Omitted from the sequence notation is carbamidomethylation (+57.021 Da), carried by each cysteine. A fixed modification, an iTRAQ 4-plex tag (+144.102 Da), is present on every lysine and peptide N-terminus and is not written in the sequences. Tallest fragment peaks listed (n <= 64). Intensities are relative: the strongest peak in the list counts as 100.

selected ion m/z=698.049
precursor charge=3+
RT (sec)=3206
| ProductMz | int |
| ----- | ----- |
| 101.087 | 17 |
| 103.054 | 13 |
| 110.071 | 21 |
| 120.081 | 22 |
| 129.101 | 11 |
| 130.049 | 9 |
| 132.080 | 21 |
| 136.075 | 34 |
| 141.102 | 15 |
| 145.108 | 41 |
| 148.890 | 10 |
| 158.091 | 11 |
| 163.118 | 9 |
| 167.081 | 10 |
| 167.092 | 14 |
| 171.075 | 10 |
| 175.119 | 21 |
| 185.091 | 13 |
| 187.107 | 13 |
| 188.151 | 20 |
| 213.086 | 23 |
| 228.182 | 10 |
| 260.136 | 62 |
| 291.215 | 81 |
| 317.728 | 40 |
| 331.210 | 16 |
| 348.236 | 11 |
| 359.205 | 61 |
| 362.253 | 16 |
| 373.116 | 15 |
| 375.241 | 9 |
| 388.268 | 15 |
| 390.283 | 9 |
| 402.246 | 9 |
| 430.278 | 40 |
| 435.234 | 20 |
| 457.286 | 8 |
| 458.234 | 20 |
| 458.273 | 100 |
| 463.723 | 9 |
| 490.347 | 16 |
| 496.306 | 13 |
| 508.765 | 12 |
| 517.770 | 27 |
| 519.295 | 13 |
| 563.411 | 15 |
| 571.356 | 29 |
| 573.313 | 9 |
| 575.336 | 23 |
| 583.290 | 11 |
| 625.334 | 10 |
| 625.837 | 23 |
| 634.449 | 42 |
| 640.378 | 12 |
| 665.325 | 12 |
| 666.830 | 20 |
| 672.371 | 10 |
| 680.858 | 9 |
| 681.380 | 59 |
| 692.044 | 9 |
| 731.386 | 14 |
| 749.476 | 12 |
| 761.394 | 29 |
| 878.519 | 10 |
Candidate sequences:
#1 DVVICPDASLEDAKK (firm, 99%)
Modified residues: only the fixed ones
Formula: C82[13C]9H154N21[15N]3O29S
Monoisotopic mass: 2091.1247 Da
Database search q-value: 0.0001
From protein: Parkinson disease protein 7 (PARK7, Q99497)
Neutral mass: 2091.125 Da
Residues whose order the peaks leave open: P6-D7, A8-S9
Peak identities: 145.108 is whole tag, 185.091 is internal-PD-CO, 213.086 is internal-PD, 260.136 is b1, 291.215 is y1, 317.728 is y3++, 331.210 is a2, 359.205 is b2, 373.116 is internal-CPD, 375.241 is y4++, 430.278 is a3, 458.273 is b3, 496.306 is y6++, 563.411 is y2, 571.356 is b4, 575.336 is y8++, 634.449 is y3, 672.371 is y10-H2O++, 681.380 is y10++, 692.044 is precursor-H2O+++, 731.386 is b5, 749.476 is y4, 761.394 is y11++, 878.519 is y5

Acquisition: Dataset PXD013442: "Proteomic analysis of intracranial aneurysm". Organism(s): Homo sapiens. Conditions of this sample: material: brain vessel tissue; groups in itraq mix: control and three intracranial aneurysm subgroups (pooled). Digestion enzyme: trypsin. Recorded with HCD fragmentation (instrument: LTQ Orbitrap).